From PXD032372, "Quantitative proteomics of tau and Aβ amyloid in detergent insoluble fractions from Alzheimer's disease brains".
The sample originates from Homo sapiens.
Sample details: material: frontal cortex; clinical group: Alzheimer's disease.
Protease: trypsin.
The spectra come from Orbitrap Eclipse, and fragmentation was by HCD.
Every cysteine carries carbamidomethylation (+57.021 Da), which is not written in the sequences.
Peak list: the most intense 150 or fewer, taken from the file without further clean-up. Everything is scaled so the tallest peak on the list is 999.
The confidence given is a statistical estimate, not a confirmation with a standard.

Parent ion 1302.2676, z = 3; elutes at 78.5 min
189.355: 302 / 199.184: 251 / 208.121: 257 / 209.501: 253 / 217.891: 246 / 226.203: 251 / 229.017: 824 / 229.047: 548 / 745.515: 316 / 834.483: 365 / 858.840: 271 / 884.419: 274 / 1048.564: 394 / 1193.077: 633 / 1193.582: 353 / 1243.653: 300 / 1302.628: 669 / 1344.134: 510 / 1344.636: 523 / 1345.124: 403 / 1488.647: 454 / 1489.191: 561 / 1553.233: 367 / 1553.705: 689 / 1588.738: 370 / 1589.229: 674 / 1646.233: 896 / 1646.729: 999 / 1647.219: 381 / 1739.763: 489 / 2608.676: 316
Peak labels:
199.184 → a2
834.483 → y8
1048.564 → y10
1193.077 → y23(2+)
1193.582 → y23(2+) iso1
1344.134 → y27(2+)
1344.636 → y27(2+) iso1
1588.738 → y31(2+)
1589.229 → y31(2+) iso1
1646.233 → y32(2+)
1646.729 → y32(2+) iso1
1647.219 → y32(2+) iso2
Assignment: LLSNSVDAECEGGSTPRPPEDALSGDSDVDTASTVSLR 0.60